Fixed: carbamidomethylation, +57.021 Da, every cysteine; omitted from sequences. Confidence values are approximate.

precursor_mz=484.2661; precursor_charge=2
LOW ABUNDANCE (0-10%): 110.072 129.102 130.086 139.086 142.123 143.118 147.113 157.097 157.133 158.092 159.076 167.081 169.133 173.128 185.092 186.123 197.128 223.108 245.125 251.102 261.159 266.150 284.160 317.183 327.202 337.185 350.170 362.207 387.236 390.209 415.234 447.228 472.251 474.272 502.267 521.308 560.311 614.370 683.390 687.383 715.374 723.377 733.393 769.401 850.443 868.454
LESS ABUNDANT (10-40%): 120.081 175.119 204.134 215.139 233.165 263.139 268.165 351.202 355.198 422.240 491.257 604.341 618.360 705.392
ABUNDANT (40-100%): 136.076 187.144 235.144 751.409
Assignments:
147.11: y(1)
204.13: y(2)
351.20: y(3)
422.24: y(4)
521.31: y(5)
261.16: y(5)^2+
618.36: y(6)
705.39: y(7)
868.45: y(8)
263.14: b(2)
350.17: b(3)
447.23: b(4)
129.10: y(1)-H2O
130.09: y(1)-NH3
186.12: y(2)-H2O
687.38: y(7)-H2O
850.44: y(8)-H2O
245.13: b(2)-H2O
235.14: a(2)
157.10: int SP-CO
167.08: int SP-H2O
169.13: int PV-CO
185.09: int SP
197.13: int PV
223.11: int YS-CO
251.10: int YS
266.15: int SPV-H2O
268.17: int PVA
284.16: int SPV
355.20: int SPVA
415.23: int PVAF
120.08: immonium F
136.08: immonium Y
Best candidate: VYSPVAFGK
How sure: near certain
Runners-up: n/a
Chemical formula: C47H70N10O12 | Calculated monoisotopic mass: 966.5175 Da | Precursor error: +0.2 ppm | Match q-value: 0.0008 | Precursor neutral mass: 966.518 Da

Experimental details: Species in the dataset: Spodoptera frugiperda and Trichoplusia ni. Sample conditions: strain: Sf21; material: cells; extract: tryptic peptides, high pH reversed-phase prefractionated; method: MaxQuant Andromeda peak list, HCD FTMS. Proteins were subjected to digestion with trypsin. The peak lists were processed by MaxQuant, which moves fragments of known charge to their 1+ m/z.